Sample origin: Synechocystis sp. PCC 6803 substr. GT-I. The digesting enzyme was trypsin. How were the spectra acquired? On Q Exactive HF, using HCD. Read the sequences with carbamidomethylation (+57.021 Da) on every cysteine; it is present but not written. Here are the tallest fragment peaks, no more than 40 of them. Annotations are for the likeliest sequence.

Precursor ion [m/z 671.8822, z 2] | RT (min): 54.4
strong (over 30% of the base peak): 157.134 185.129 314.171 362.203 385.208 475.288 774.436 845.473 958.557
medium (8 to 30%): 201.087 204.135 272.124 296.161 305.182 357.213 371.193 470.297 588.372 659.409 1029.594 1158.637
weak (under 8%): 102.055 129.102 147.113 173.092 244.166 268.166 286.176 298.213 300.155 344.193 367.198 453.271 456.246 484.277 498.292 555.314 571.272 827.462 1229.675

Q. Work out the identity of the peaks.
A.
mz,ion
147.113,y1
204.135,y2
305.182,y3
362.203,y4
475.288,y5
588.372,y6
659.409,y7
774.436,y8
845.473,y9
958.557,y10
1029.594,y11
1158.637,y12
1229.675,y13
185.129,b2
314.171,b3
385.208,b4
498.292,b5
129.102,y1-H2O
344.193,y4-H2O
827.462,y9-H2O
296.161,b3-H2O
367.198,b4-H2O
157.134,a2
286.176,a3
357.213,a4
470.297,a5
173.092,internal-AE-CO
201.087,internal-AE
272.124,internal-AEA
298.213,internal-AIL
300.155,internal-IAD
371.193,internal-AIAD
102.055,imm E

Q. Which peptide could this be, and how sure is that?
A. LAEAIADAILGTGK [99%]

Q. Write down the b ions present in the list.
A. b2, b3, b4 and b5.

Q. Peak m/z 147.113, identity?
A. At m/z 147.113 the ion is y1, which denotes the last residue (K), charge 1+.

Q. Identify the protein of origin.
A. Probable dihydroneopterin aldolase (folB, P74342), residues 75 to 88.